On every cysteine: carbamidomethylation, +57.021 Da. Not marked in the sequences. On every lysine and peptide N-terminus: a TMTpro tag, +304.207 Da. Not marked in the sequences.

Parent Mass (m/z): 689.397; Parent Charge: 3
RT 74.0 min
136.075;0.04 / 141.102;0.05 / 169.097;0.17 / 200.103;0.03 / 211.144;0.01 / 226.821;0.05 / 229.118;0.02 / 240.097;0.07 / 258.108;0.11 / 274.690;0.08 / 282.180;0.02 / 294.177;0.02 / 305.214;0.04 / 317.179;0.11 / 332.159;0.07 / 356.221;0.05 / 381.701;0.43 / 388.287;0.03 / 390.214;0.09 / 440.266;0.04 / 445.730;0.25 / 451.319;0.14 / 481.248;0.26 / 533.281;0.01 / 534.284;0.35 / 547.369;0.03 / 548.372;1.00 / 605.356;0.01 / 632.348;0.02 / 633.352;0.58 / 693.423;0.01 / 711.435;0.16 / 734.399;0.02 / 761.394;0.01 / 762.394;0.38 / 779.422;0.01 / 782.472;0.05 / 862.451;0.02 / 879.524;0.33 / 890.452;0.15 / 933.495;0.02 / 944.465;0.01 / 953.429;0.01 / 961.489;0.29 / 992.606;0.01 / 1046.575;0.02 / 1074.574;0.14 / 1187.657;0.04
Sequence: GGDVEQALLPAYPK
Reliability: 0.99
Monoisotopic mass: 2065.1705 Da | Intensity explained: 77% | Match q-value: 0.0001 | Residues the ladder does not order: G1-D3
Fragment matches:
136.075;0.04 <imm. Y> / 141.102;0.05 <PA-28 internal> / 169.097;0.17 <PA internal> / 200.103;0.03 <QA internal> / 211.144;0.01 <LP internal> / 226.821;0.05 <none> / 229.118;0.02 <VE internal> / 240.097;0.07 <EQ-18 internal> / 258.108;0.11 <EQ internal> / 274.690;0.08 <y2^2> / 282.180;0.02 <LPA internal> / 294.177;0.02 <none> / 305.214;0.04 <tag ion> / 317.179;0.11 <none> / 332.159;0.07 <PAY internal> / 356.221;0.05 <y3^2> / 381.701;0.43 <none> / 388.287;0.03 <none> / 390.214;0.09 <none> / 440.266;0.04 <y5^2> / 445.730;0.25 <none> / 451.319;0.14 <y1> / 481.248;0.26 <none> / 533.281;0.01 <none> / 534.284;0.35 <b3> / 547.369;0.03 <none> / 548.372;1.00 <y2> / 605.356;0.01 <a4> / 632.348;0.02 <none> / 633.352;0.58 <b4> / 693.423;0.01 <y3-18> / 711.435;0.16 <y3> / 734.399;0.02 <a5> / 761.394;0.01 <none> / 762.394;0.38 <b5> / 779.422;0.01 <none> / 782.472;0.05 <y4> / 862.451;0.02 <none> / 879.524;0.33 <y5> / 890.452;0.15 <b6> / 933.495;0.02 <a7> / 944.465;0.01 <b7-17> / 953.429;0.01 <none> / 961.489;0.29 <b7> / 992.606;0.01 <y6> / 1046.575;0.02 <a8> / 1074.574;0.14 <b8> / 1187.657;0.04 <b9>

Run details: The digesting enzyme was trypsin. Note that the instrument was Orbitrap Fusion Lumos.